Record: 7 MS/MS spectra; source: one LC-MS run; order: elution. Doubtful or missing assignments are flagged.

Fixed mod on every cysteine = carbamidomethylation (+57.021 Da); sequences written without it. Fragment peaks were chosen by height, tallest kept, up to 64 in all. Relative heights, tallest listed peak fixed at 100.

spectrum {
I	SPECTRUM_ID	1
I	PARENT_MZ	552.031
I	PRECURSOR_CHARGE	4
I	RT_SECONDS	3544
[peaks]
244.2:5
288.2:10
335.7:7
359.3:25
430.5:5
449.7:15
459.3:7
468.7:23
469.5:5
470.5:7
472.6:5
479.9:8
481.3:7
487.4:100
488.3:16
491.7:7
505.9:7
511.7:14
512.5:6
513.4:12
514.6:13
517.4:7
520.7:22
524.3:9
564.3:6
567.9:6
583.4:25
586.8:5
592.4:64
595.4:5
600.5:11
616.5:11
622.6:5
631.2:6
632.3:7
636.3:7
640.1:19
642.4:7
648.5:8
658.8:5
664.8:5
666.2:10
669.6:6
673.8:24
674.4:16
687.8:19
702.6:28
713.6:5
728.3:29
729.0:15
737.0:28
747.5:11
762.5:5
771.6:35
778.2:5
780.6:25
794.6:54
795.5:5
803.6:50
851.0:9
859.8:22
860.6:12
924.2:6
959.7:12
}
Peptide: KHEALMSDLSAYGS(fo)SIQALR [speculative] / KHEALMSDLSAYGSS(fo)IQALR [speculative]
Labelled peaks, assuming the first:
288.2,y2
359.3,y3
430.5,y8^2
470.5,y4-NH3
487.4,y4
488.3,y4+i
513.4,b9^2
583.4,b11-H2O^2 or y5-NH3
592.4,b11^2
600.5,y5
669.6,y6-H2O
702.6,b13^2
794.6,b15-H2O^2
803.6,b15^2
851.0,b16-H2O^2
859.8,y8
860.6,y8+i
924.2,b17^2
959.7,b18^2

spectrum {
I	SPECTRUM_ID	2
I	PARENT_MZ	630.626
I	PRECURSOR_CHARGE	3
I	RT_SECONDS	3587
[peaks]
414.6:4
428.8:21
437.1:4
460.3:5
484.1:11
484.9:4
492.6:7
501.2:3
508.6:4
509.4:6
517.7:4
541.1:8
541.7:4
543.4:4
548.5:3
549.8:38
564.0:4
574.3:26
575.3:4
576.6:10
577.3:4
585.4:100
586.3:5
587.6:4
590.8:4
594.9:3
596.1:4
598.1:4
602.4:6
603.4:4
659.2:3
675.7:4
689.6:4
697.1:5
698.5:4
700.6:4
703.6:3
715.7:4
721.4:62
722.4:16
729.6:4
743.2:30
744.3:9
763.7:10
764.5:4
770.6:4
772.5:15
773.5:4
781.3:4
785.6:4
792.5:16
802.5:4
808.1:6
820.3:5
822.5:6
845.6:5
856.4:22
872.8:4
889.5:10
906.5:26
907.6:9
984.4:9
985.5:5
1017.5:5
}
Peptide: CN(-nh3)AHYNLQNAFNLAEK [tentative] / CNAHYN(-nh3)LQNAFNLAEK [speculative]
Labelled peaks, assuming the first:
428.8,b7^2
460.3,y4
549.8,b9^2
574.3,y5
575.3,y5+i
585.4,b10^2
721.4,y6
722.4,y6+i
743.2,b6
744.3,b6+i
772.5,b13^2 or y13-H2O^2
792.5,y7
856.4,b7
889.5,y8-NH3
906.5,y8
907.6,y8+i
984.4,b8
985.5,b8+i

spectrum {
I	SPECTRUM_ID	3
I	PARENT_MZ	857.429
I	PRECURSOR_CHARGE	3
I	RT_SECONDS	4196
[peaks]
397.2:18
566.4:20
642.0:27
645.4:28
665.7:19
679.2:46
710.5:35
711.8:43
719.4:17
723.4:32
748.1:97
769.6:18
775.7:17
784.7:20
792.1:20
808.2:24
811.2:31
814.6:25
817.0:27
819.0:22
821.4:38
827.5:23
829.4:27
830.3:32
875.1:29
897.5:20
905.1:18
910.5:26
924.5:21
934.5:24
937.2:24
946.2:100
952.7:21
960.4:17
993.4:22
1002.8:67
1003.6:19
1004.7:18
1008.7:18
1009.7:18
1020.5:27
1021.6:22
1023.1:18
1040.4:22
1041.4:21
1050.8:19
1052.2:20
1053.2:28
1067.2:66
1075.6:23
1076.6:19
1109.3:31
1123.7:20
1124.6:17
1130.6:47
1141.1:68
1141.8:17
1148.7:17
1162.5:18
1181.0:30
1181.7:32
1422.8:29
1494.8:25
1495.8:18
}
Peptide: AHDLELPALDPDLENDDFFVRK as its M+1 isotope [firm]
Labelled peaks:
566.4,b5
642.0,y10^2
679.2,b6
711.8,y18^3
748.1,y12^2
811.2,y6
829.4,b8-H2O
897.5,y15^2
946.2,y16^2
960.4,b9
1002.8,y17^2
1040.4,y8
1067.2,y18^2
1075.6,b10
1076.6,b10+i
1123.7,y19^2
1181.0,y20^2
1494.8,y12
1495.8,y12+i

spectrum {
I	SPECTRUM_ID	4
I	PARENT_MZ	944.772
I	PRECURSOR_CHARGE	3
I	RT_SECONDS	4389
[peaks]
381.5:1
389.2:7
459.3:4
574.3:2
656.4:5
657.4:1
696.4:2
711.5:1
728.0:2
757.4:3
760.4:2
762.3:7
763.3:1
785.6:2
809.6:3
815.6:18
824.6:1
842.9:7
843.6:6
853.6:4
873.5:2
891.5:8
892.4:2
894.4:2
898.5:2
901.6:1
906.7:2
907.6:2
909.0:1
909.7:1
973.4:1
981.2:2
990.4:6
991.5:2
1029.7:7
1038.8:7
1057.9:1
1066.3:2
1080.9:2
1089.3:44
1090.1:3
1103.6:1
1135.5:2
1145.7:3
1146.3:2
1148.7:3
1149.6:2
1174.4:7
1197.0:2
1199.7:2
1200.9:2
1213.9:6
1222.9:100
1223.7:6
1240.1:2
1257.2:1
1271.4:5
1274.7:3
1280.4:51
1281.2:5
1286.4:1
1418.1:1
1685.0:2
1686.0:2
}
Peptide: ICDPGLTS(fo)FEPEALGNLVEGMDFHR [fair] / ICDPGLT(fo)SFEPEALGNLVEGMDFHR [speculative]
Labelled peaks, assuming the first:
389.2,b3
459.3,y3
574.3,y4
656.4,b6
657.4,b6+i
757.4,b7
762.3,y6
763.3,y6+i
785.6,y14-H2O^2
815.6,y22^3
842.9,y15^2
891.5,y7
892.4,y7+i
898.5,y16-H2O^2
981.2,y17^2
990.4,y8
1029.7,y18-H2O^2
1038.8,y18^2
1089.3,y19^2
1103.6,y9
1145.7,y20^2
1148.7,b10
1149.6,b10+i
1222.9,y22^2
1274.7,y11
1280.4,y23^2

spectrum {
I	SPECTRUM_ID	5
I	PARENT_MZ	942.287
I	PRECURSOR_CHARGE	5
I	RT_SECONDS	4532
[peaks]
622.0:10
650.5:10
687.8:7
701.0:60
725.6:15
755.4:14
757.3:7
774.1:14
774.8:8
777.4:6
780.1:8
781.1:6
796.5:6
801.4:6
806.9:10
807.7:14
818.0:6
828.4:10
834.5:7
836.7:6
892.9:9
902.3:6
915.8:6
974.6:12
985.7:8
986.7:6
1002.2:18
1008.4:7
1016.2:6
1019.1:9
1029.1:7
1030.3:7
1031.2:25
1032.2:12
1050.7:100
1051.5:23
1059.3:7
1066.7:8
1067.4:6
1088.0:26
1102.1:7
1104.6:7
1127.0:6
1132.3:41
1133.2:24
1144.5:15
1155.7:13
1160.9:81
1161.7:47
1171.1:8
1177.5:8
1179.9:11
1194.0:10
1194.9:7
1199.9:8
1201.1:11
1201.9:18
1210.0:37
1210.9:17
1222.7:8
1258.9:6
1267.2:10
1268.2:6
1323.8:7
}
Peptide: DPYGKPVDLWACGVILYILLVGYPPFWDEDQHRLYQQIK as its M+2 isotope [fair] / DPYGKPVDLWACGVILYILLVGYPPFWDEDQ(deam)HRLYQQIK as its M+1 isotope [speculative]
Labelled peaks, assuming the first:
622.0,b11^2
757.3,b7
892.9,b16^2
974.6,b17^2 or y23^3
985.7,b9
986.7,b9+i
1002.2,y15^2
1031.2,b18^2
1050.7,y16^2
1088.0,b19^2
1132.3,y17^2
1144.5,b20^2
1160.9,y18^2
1194.0,b21^2
1210.0,y19^2
1222.7,b22^2

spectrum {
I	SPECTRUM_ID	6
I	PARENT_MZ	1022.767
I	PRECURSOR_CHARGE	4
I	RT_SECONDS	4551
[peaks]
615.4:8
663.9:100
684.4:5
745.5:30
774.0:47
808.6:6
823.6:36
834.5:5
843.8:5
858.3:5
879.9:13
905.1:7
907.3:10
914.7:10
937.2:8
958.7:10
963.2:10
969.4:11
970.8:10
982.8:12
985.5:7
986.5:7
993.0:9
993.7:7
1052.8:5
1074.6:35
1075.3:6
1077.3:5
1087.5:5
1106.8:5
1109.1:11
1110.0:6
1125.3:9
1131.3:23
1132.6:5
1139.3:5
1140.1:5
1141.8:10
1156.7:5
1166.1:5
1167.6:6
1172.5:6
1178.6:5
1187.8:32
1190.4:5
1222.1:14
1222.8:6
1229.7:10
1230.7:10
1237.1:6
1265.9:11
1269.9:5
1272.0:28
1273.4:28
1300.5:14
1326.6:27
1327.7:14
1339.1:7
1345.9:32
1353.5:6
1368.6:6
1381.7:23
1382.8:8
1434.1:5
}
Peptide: (fo)-KDPYGKPVDLWACGVILYILLVGYPPFWDEDQHR [tentative] / K(fo)DPYGKPVDLWACGVILYILLVGYPPFWDEDQHR [speculative] / KDPYGK(fo)PVDLWACGVILYILLVGYPPFWDEDQHR [speculative]
Labelled peaks, assuming the first:
615.4,y9^2
663.9,y10^2
684.4,y5
745.5,y11^2
774.0,y12^2
808.6,b14^2
823.6,y13^2
879.9,y14^2
914.7,b16^2
985.5,y7
993.0,y16^2
1052.8,b18^2
1074.6,y17^2
1109.1,b19^2
1131.3,y18^2
1132.6,y8
1141.8,b10
1187.8,y19^2
1222.1,b21^2
1229.7,y9
1265.9,y21^2
1272.0,b22^2
1273.4,y32^3
1300.5,b23^2
1326.6,y10
1345.9,y22^2

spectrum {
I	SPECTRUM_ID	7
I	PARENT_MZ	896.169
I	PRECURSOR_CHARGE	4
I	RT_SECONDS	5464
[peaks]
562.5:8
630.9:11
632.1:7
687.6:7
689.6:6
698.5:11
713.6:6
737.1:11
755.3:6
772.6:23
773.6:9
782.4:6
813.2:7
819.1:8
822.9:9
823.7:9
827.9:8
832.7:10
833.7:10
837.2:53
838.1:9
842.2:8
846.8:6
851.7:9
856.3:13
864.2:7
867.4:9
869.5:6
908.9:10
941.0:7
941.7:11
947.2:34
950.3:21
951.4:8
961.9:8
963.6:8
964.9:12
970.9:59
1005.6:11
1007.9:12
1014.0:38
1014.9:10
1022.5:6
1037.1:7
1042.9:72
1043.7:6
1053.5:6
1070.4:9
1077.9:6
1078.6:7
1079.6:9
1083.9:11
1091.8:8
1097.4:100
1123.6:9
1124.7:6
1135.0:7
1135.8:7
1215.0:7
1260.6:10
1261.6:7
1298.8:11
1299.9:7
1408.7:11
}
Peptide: EYYSEADASHCIQQILEAVLHCHQMGVVHR as its M+1 isotope [tentative] / EYYSEADASHCIQ(deam)QILEAVLHCHQMGVVHR [speculative] / EYYSEADASHCIQQ(deam)ILEAVLHCHQMGVVHR [speculative]
Labelled peaks, assuming the first:
562.5,y9^2
630.9,y10^2
698.5,y6
737.1,y12^2
772.6,y13^2
837.2,y14^2
947.2,y24^3
950.3,y16^2
963.6,y8
970.9,y25^3
1014.0,y17^2
1042.9,y27^3
1123.6,y9
1124.7,y9+i
1260.6,y10
1261.6,y10+i

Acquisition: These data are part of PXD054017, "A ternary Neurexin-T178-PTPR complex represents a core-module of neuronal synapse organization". Species in the dataset: Mus musculus and Rattus norvegicus. Conditions of this sample: material: brain membrane fraction; treatment: control IgG affinity purification; method: Orbitrap Elite, CID top10. The proteins had been digested by trypsin. Precursors were fragmented using CID. Fragment m/z values are accurate only to about 0.5.